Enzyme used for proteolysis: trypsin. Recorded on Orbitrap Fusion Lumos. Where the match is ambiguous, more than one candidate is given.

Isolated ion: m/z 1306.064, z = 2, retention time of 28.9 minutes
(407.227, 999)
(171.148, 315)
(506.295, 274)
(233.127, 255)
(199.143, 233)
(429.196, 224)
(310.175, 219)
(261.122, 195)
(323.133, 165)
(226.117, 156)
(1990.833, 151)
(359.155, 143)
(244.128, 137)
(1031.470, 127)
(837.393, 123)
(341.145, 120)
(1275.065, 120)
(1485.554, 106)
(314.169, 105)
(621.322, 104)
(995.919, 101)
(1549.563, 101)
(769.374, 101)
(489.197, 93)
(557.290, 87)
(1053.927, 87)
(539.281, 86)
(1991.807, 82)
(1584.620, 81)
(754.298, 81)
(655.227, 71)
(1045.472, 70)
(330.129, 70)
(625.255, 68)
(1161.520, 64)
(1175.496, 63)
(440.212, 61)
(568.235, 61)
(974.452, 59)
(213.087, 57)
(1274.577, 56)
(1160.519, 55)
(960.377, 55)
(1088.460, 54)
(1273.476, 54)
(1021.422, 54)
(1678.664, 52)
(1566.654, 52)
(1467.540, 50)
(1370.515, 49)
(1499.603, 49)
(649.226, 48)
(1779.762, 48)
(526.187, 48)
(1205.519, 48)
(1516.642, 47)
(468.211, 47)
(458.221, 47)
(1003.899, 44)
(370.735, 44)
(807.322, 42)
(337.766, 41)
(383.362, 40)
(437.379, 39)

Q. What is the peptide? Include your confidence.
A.
* VVN(deam)DKPDFEC(cam)M(ox)VEGHTDDVPYK (prob. 0.99)

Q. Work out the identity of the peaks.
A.
407.23 → y3
171.15 → a2
506.30 → y4
233.13 → PY-CO internal
199.14 → b2
429.20 → b4
310.18 → y2
261.12 → PY internal
1990.83 → y17-CH4SO
359.16 → N(deam)DK internal
244.13 → DK internal
1031.47 → y9
837.39 → y7
314.17 → b3
621.32 → y5
995.92 → b17²⁺
769.37 → b7
489.20 → PDFE internal
557.29 → b5
539.28 → b5-H2O
1045.47 → b9
330.13 → VN(deam)D internal
1161.52 → y10 iso1
974.45 → y8
213.09 → PD internal
1160.52 → y10
1678.66 → y14-NH3
1566.65 → y13
649.23 → PDFEC(cam) internal
1205.52 → b10
458.22 → VN(deam)DK internal

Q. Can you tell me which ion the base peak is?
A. What appears at m/z 407.227 is y3, namely the last 3 residues (PYK), charge 1+.

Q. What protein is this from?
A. OmpA/MotB domain protein (Fjoh_2921, A5FFS2), residues 172 to 193.